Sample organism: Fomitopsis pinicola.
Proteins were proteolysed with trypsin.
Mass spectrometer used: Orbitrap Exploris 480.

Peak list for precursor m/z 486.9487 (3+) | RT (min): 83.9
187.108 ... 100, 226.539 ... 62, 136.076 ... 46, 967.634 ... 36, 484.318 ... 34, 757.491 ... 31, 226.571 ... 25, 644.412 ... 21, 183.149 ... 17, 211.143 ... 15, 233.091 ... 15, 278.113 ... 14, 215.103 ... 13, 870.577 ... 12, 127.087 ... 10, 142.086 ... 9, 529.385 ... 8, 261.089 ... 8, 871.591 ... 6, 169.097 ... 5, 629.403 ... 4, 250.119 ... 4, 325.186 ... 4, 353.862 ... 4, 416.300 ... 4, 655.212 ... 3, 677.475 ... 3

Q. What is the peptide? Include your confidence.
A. DVYNPLLDLIRK
Certainty: very high

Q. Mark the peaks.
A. 136.076 is Y immonium | 183.149 is internal PL-CO | 187.108 is a2 | 211.143 is internal PL | 215.103 is b2 | 250.119 is internal YN-CO | 278.113 is internal YN | 325.186 is internal NPL | 416.300 is y3 | 484.318 is y8^2 | 529.385 is y4 | 644.412 is y5 | 757.491 is y6 | 870.577 is y7 | 967.634 is y8

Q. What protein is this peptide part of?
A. Glycoside hydrolase family 5 domain-containing protein (FOMPIDRAFT_139258, S8ECE4, Fomitopsis schrenkii), residues 387 to 398.

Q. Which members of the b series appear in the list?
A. b2.

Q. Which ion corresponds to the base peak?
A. The peak at m/z 187.108 is the ion a2, which here means the first 2 residues (DV), charge 1+, minus CO.

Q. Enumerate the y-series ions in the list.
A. y3, y4, y5, y6, y7 and y8.